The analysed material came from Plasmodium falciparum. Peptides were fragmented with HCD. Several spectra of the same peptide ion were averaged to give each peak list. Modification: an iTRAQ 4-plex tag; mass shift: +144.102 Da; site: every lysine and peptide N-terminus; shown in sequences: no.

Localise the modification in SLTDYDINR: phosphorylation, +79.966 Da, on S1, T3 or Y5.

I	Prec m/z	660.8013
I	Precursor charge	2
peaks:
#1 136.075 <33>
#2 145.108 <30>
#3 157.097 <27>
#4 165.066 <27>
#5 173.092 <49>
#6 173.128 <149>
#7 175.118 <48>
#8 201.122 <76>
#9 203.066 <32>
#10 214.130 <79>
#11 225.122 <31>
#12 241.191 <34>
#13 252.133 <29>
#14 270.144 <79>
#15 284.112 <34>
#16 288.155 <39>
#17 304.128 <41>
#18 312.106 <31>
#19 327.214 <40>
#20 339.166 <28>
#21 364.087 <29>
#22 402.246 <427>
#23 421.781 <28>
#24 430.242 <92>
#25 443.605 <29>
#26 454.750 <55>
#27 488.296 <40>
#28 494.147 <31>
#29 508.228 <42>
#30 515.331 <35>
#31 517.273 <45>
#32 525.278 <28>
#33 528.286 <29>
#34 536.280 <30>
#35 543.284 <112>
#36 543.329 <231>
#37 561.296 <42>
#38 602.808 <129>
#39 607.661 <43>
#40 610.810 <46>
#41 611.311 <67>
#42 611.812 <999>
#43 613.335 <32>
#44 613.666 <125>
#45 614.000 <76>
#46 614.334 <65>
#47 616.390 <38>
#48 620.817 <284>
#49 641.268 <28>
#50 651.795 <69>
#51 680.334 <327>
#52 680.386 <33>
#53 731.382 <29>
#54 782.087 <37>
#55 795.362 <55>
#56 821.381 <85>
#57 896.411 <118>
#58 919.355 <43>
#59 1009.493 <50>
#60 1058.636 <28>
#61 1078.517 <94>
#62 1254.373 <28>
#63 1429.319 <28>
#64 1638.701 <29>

Site: S1. Peptide: S(ph)LTDYDINR. Putting the modification on S1 matches b1 at 312.106, y7 at 896.411 and y8 at 1009.493; putting it on T3 does not. S1 accounts for y5 at 680.334, y6 at 795.362 and y7 at 896.411, which Y5 cannot do.

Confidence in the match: almost certain, 99%
Interpreted peaks: 175.118 = y1; 402.246 = y3; 517.273 = y4; 680.334 = y5; 795.362 = y6; 896.411 = y7; 1009.493 = y8; 312.106 = b1; 641.268 = b4; 919.355 = b6; 327.214 = b2-H3PO4; 508.228 = b3-H2O; 543.284 = b4-H3PO4; 821.381 = b6-H3PO4; 284.112 = a1; 611.812 = p-H3PO4^2; 651.795 = p-H2O^2; 136.075 = Imm-Y; 145.108 = cleaved tag